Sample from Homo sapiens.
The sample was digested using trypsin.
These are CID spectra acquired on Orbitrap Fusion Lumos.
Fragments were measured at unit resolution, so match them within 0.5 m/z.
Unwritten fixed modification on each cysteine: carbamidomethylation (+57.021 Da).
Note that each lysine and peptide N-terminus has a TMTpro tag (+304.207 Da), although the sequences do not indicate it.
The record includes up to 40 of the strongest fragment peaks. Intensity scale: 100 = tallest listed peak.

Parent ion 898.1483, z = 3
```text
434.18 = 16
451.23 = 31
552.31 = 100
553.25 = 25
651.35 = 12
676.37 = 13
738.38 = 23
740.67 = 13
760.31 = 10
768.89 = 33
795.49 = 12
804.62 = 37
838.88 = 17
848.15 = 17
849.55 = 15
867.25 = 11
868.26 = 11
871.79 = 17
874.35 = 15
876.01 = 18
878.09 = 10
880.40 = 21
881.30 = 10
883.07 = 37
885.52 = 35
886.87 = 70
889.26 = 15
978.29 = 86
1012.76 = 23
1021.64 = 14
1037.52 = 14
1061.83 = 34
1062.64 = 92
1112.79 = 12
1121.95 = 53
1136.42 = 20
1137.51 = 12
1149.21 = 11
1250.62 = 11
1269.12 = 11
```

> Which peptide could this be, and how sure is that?
EPLDDYVNTQGASLFSVTK
Conf.: 99%
Runners-up: nothing close

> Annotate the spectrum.
434.18	b1
451.23	y1
552.31	y2
553.25	y2 isotope
651.35	y3
676.37	b9(2+)
738.38	y4
740.67	b10(2+)
768.89	b11(2+)
795.49	b12-H2O(2+)
804.62	b12(2+)
838.88	b13-H2O(2+)
848.15	b13(2+)
874.35	b5
885.52	y5
978.29	b15(2+)
1021.64	b16(2+)
1037.52	b6
1121.95	b18(2+)
1136.42	b7
1137.51	b7 isotope
1250.62	b8

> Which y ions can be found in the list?
y1, y2, y3, y4 and y5.

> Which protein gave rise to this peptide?
Plasminogen (PLG, P00747), residues 20 to 38.

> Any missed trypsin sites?
Zero missed sites.